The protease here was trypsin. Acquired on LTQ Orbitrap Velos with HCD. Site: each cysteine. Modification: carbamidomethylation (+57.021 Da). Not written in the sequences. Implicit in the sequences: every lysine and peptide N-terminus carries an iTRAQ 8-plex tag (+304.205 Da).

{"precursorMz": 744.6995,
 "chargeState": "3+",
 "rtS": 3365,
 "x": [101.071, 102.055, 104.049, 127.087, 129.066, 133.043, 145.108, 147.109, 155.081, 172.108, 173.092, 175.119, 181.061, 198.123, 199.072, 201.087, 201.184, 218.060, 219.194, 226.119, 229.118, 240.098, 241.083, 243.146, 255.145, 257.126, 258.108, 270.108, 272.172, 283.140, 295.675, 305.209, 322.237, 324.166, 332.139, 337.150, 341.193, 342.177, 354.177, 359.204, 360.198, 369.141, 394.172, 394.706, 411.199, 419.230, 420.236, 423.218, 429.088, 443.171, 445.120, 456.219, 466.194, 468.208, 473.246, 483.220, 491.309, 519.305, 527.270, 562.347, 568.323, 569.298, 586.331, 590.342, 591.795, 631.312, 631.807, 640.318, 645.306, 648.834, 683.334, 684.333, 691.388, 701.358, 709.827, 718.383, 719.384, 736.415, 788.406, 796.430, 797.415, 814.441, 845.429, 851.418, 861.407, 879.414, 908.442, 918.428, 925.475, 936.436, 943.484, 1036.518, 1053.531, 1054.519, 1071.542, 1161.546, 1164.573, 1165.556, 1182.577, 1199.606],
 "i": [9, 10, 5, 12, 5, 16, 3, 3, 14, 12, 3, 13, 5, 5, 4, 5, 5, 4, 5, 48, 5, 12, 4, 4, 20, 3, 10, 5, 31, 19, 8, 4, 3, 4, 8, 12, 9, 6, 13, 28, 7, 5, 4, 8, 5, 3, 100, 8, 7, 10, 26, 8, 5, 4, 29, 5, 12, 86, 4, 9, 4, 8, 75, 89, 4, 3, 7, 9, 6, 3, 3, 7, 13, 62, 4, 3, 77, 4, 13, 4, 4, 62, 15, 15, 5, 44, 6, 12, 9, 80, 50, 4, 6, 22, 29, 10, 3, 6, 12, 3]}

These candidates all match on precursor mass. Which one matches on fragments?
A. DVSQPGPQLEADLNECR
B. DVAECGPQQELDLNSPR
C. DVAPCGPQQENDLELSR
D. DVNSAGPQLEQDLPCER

B. In terms of matched b and y ions, the counts are 3 for A, 18 for B, 4 for C and 3 for D.

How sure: almost certain
Interpreted peaks: y1 175.12 | y2 272.17 | y3 359.20 | y4 473.25 | y5 586.33 | y6 701.36 | y7 814.44 | y8 943.48 | y9 1071.54 | y10 1199.61 | y11(2+) 648.83 | b1 420.24 | b2 519.31 | b3 590.34 | b4 719.38 | b5 879.41 | b6 936.44 | b8 1161.55 | y2-NH3 255.15 | y3-H2O 341.19 | y3-NH3 342.18 | y4-NH3 456.22 | y5-H2O 568.32 | y5-NH3 569.30 | y6-NH3 684.33 | y7-H2O 796.43 | y7-NH3 797.42 | y8-H2O 925.48 | y9-H2O 1053.53 | y9-NH3 1054.52 | y9-H2O(2+) 527.27 | y10-NH3 1182.58 | y10-NH3(2+) 591.80 | y11-NH3(2+) 640.32 | b5-H2O 861.41 | b6-H2O 918.43 | a2 491.31 | a3 562.35 | a4 691.39 | a5 851.42 | a6 908.44 | int. GP-CO 127.09 | int. GP 155.08 | int. AE-CO 173.09 | int. PQ-CO 198.12 | int. AE 201.09 | int. CG 218.06 | int. PQ 226.12 | int. LD 229.12 | int. QE-H2O 240.10 | int. QQ 257.13 | int. QE 258.11 | int. GPQ 283.14 | int. PQQ 354.18 | int. GPQQ 411.20 | int. CGPQ 443.17 | int. PQQE 483.22 | imm. Q 101.07 | imm. E 102.06 | imm. C(cam) 133.04 | intact tag 305.21